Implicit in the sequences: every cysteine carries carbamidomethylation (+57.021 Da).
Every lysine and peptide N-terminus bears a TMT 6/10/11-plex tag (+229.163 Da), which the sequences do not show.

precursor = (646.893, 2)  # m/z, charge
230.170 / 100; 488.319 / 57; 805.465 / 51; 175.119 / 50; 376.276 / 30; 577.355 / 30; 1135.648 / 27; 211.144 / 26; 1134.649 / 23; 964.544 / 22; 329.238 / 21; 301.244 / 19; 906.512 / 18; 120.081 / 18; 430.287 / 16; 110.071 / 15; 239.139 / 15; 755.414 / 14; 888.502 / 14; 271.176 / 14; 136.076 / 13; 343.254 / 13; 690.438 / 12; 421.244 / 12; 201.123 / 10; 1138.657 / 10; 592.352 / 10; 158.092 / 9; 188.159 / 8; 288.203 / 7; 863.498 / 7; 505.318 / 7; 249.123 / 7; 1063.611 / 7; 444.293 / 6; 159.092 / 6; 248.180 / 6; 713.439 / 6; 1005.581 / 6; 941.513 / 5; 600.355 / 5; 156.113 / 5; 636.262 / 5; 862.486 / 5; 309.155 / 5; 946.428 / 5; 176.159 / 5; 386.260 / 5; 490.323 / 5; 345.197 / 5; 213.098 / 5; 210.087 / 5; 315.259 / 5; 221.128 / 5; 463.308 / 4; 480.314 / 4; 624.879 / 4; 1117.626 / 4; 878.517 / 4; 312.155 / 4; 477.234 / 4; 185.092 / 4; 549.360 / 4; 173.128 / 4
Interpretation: VTFIDTVLR (prob. 0.99)
Elemental formula: C57[13C]4H102N13[15N]O16
Monoisotopic mass: 1291.7703 Da
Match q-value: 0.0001
Fragment matches: 175.119 y1 +R | 288.203 y2 +L | 488.319 y4 +TV | 863.498 y7 +FID | 964.544 y8 +T | 329.238 b1 +V | 430.287 b2 +T | 577.355 b3 +F | 690.438 b4 +I | 805.465 b5 +D | 906.512 b6 +T | 1005.581 b7 +V | 158.092 y1-NH3 | 271.176 y2-NH3 | 888.502 b6-H2O | 301.244 a1 | 549.360 a3 | 878.517 a6 | 173.128 internal TV-CO | 201.123 internal TV | 221.128 internal TF-CO | 249.123 internal TF | 477.234 internal TFID | 120.081 imm. F | 230.170 whole tag

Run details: The origin of the sample is Sus scrofa domesticus. Experimental condition: material: lung tissue; tmt mix: control and hydrogen sulfide inhalation lung samples; fraction: fraction 4. For digestion, trypsin was used. Recorded with HCD fragmentation (instrument: Orbitrap Fusion Lumos).